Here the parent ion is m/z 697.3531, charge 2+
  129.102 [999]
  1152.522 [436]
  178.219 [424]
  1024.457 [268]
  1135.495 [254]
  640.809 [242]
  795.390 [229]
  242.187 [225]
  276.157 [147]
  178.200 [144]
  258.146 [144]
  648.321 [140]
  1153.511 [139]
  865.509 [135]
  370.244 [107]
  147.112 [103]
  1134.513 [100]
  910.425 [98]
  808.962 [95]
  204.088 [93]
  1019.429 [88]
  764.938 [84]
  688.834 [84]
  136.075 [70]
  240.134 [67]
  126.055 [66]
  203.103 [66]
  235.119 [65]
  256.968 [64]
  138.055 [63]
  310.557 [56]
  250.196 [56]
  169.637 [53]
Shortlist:
* LKQNDFGSVEEK (confident)
Modified residues: none; Calculated monoisotopic mass: 1392.6885 Da; Share of listed intensity explained: 66%; Backbone bonds with an ion: 8 of 11; Stretches of unproven order: G7-E10
Marked peaks: y1-H2O = 129.102; y1 = 147.112; b2 = 242.187; y2-H2O = 258.146; y2 = 276.157; b3 = 370.244; y11 2+ = 640.809; y6 = 648.321; prec-NH3 2+ = 688.834; y7 = 795.390; y8 = 910.425; y9 = 1024.457; y10-H2O = 1134.513; y10-NH3 = 1135.495; y10 = 1152.522

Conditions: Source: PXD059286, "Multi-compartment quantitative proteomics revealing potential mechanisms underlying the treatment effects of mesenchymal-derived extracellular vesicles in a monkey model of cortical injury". Species sampled: Macaca mulatta. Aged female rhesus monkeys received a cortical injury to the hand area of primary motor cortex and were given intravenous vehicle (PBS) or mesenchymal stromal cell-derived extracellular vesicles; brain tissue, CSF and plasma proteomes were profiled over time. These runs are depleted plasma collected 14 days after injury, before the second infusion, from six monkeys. The protease used was trypsin. Instrument: Orbitrap Fusion Lumos; fragmentation: HCD.